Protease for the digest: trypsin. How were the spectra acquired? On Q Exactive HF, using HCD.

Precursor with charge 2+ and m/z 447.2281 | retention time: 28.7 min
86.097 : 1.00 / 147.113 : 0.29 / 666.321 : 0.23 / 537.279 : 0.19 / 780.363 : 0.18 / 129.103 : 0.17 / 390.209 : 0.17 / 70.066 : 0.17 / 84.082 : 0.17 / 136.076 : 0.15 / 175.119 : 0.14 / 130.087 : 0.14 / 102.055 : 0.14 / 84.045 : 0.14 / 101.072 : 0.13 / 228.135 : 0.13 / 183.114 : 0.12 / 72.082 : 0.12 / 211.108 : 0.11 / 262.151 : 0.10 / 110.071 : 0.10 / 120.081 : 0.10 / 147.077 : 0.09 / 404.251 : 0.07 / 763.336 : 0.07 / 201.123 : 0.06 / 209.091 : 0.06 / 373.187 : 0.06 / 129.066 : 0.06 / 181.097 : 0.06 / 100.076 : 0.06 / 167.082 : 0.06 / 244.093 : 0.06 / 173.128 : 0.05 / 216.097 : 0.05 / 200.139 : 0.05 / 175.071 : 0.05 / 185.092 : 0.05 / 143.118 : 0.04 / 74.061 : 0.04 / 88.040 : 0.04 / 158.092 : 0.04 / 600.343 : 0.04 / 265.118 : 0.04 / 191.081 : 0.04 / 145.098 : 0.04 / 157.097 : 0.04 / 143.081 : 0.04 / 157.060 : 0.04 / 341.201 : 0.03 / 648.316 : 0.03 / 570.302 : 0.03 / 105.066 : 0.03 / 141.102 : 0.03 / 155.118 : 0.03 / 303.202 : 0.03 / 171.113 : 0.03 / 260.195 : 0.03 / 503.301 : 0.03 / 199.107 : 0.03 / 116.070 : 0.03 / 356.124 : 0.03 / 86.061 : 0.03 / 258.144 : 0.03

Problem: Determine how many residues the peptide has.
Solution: It has 7 residues.

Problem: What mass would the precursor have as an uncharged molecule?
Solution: (m/z − 1.00728) × 2 = 892.442 Da.

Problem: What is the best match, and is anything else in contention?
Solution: LNEFQSR (99%)

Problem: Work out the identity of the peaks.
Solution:
86.097 imm. L/I
666.321 y5
537.279 y4
780.363 y6
390.209 y3
175.119 y1
102.055 imm. E
84.045 imm. E-H2O
101.072 imm. Q
228.135 b2
211.108 b2-NH3
262.151 y2
120.081 imm. F
763.336 y6-NH3
373.187 y3-NH3
244.093 int(NE)
216.097 int(QS)
200.139 a2
158.092 y1-NH3
648.316 y5-H2O

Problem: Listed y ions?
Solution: y1, y2, y3, y4, y5 and y6.

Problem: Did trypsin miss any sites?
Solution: No.